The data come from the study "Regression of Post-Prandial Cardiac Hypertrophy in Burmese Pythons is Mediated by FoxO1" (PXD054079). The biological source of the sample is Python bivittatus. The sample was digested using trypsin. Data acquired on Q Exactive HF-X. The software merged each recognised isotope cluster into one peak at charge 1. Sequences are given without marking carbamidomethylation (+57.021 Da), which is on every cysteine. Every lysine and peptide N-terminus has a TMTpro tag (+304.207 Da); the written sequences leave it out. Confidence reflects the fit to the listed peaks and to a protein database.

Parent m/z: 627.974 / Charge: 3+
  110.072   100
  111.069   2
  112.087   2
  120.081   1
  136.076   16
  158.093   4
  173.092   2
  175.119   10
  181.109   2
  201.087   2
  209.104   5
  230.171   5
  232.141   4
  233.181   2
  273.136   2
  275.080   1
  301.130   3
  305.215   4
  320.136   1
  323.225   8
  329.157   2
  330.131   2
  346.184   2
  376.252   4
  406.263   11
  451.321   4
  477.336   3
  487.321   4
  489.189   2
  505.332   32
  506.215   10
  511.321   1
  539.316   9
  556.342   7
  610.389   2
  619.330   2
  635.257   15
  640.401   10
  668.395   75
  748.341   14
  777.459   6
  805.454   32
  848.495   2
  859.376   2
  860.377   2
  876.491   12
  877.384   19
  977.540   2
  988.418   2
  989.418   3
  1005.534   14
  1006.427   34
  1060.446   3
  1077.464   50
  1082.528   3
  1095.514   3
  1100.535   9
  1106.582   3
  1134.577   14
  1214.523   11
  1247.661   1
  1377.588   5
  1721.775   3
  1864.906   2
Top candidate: TVYHAEEIQ[+0.9840]CNGR
ID confidence: 0.99
PTMs: deamidation on Q9
Chemical formula: C73[13C]7H125N21[15N]2O27S
Calculated monoisotopic mass: 1880.9012 Da
Matched intensity: 88%
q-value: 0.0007
Protein: Cysteine and glycine-rich protein 3 (CSRP3, A0A9F2W7M5)
Measured neutral mass: 1880.900 Da
Residues the ladder does not order: none
Annotation:
  110.072 imm H
  112.087 imm R-NH3
  136.076 imm Y
  158.093 y1-NH3
  173.092 internal AE-CO
  175.119 y1
  181.109 internal HA-CO
  201.087 internal AE
  209.104 internal HA
  232.141 y2
  273.136 internal YH-CO
  275.080 internal CN
  301.130 internal YH
  305.215 intact tag
  329.157 y3-NH3
  330.131 internal AEE
  346.184 y3
  406.263 b1
  477.336 a2
  487.321 b2-H2O
  489.189 y4-NH3
  505.332 b2
  506.215 y4
  635.257 y5
  640.401 a3
  668.395 b3
  748.341 y6
  777.459 a4
  805.454 b4
  848.495 a5
  859.376 y7-H2O
  876.491 b5
  877.384 y7
  977.540 a6
  988.418 y8-H2O
  1005.534 b6
  1006.427 y8
  1060.446 y9-NH3
  1077.464 y9
  1106.582 a7
  1134.577 b7
  1214.523 y10
  1247.661 b8
  1377.588 y11